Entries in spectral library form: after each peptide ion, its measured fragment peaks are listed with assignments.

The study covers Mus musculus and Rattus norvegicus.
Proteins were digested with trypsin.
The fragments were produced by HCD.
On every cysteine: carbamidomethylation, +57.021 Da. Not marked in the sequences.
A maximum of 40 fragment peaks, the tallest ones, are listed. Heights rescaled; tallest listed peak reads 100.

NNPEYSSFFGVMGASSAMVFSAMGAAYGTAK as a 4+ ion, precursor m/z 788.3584
m/z=104.054, I=34 (M immonium)
m/z=120.082, I=100 (F immonium)
m/z=129.103, I=14 (y1-H2O)
m/z=136.076, I=14 (Y immonium)
m/z=147.114, I=7 (y1)
m/z=184.073, I=11
m/z=189.070, I=10 (MG internal)
m/z=212.069, I=16 (b2-NH3)
m/z=217.100, I=8
m/z=218.151, I=9 (y2)
m/z=229.095, I=31 (b2)
m/z=260.108, I=8 (MGA internal)
m/z=302.785, I=25
m/z=319.200, I=9 (y3)
m/z=376.222, I=23 (y4)
m/z=390.168, I=9 (PEY internal)
m/z=487.202, I=12
m/z=539.288, I=25 (y5)
m/z=572.241, I=7
m/z=610.326, I=24 (y6)
m/z=618.251, I=12 (b5)
m/z=681.365, I=12 (y7)
m/z=705.286, I=9 (b6)
m/z=734.330, I=7
m/z=738.380, I=77 (y8)
m/z=869.417, I=41 (y9)
m/z=915.382, I=7
m/z=921.375, I=15 (b8-H2O)
m/z=939.387, I=14 (b8)
m/z=940.449, I=20 (y10)
m/z=1014.458, I=8
m/z=1027.491, I=34 (y11)
m/z=1126.454, I=9 (b10-NH3)
m/z=1143.478, I=12 (b10)
m/z=1174.560, I=29 (y12)
m/z=1176.588, I=7
m/z=1242.549, I=8 (b11)
m/z=1243.569, I=7
m/z=1273.628, I=11 (y13)
m/z=1274.626, I=12 (y13 isotope)
How sure: very strong, 99%

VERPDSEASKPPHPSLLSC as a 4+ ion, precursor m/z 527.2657
m/z=102.056, I=10 (E immonium)
m/z=110.072, I=30 (H immonium)
m/z=116.017, I=18
m/z=120.081, I=12
m/z=129.103, I=46
m/z=133.044, I=41 (C(cam) immonium)
m/z=136.076, I=16
m/z=157.098, I=8 (PS-CO internal)
m/z=162.023, I=41
m/z=167.083, I=12 (PS-H2O internal)
m/z=173.129, I=8
m/z=175.120, I=13
m/z=179.049, I=100 (y1)
m/z=185.093, I=11 (PS internal)
m/z=201.124, I=9 (a2)
m/z=216.135, I=9 (SK internal)
m/z=266.080, I=37 (y2)
m/z=280.167, I=9
m/z=302.778, I=16
m/z=312.178, I=10
m/z=407.192, I=9 (b7²⁺)
m/z=477.574, I=12 (b13³⁺)
m/z=515.258, I=10
m/z=523.938, I=11
m/z=532.932, I=30
m/z=538.937, I=14 (b15³⁺)
m/z=539.272, I=15 (b15³⁺ isotope)
m/z=570.629, I=10
m/z=570.962, I=16
m/z=597.304, I=20 (b5)
m/z=684.330, I=8 (b6)
m/z=701.858, I=13
m/z=702.355, I=16
m/z=706.845, I=10 (b13-H2O²⁺)
m/z=715.857, I=70 (b13²⁺)
m/z=811.451, I=9
m/z=813.373, I=22 (b7)
m/z=884.416, I=13 (b8)
m/z=971.440, I=15 (b9)
m/z=1099.544, I=12 (b10)
How sure: very strong, 99%